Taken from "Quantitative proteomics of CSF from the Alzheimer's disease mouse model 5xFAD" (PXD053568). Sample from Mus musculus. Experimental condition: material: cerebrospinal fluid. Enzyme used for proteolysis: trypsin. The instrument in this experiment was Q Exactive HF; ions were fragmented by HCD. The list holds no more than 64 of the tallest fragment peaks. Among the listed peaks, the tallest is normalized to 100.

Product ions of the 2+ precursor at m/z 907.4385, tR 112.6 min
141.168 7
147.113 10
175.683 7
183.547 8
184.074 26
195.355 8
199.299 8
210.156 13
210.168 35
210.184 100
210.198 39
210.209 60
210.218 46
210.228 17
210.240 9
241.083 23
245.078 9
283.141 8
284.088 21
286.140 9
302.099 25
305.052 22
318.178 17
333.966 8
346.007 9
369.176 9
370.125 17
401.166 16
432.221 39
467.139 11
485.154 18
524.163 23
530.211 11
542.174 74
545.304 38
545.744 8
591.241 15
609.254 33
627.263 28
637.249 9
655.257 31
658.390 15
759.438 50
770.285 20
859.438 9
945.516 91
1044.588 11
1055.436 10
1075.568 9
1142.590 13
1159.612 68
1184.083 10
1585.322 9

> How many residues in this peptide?
The peptide is 16 residues long.

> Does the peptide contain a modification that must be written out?
Yes - cyclisation to pyroglutamate on the N-terminus.

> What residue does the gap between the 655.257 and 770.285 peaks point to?
Between the peaks lies a gap of 115.028, matching aspartate (D), for which the residue mass is 115.027.

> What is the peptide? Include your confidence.
[Gln->pyro-Glu]-QEEDGIDVWTLLNGNK (0.99)

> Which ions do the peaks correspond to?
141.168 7 unassigned
147.113 10 y1+
175.683 7 unassigned
183.547 8 unassigned
184.074 26 unassigned
195.355 8 unassigned
199.299 8 unassigned
210.156 13 unassigned
210.168 35 unassigned
210.184 100 unassigned
210.198 39 unassigned
210.209 60 unassigned
210.218 46 unassigned
210.228 17 unassigned
210.240 9 unassigned
241.083 23 b2+
245.078 9 internal ED
283.141 8 unassigned
284.088 21 internal EDG-H2O
286.140 9 internal DGI
302.099 25 internal EDG
305.052 22 unassigned
318.178 17 y3+
333.966 8 unassigned
346.007 9 unassigned
369.176 9 unassigned
370.125 17 b3+
401.166 16 internal DGID
432.221 39 y4+
467.139 11 b4-H2O+
485.154 18 b4+
524.163 23 b5-H2O+
530.211 11 unassigned
542.174 74 b5+
545.304 38 y5+
545.744 8 unassigned
591.241 15 unassigned
609.254 33 unassigned
627.263 28 a6+
637.249 9 b6-H2O+
655.257 31 b6+
658.390 15 y6+
759.438 50 y7+
770.285 20 b7+
859.438 9 unassigned
945.516 91 y8+
1044.588 11 y9+
1055.436 10 b9+
1075.568 9 unassigned
1142.590 13 y10-NH3+
1159.612 68 y10+
1184.083 10 unassigned
1585.322 9 unassigned

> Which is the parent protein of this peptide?
Selenoprotein P (Selenop, P70274), residues 116 to 131.

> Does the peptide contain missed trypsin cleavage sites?
Count: 0.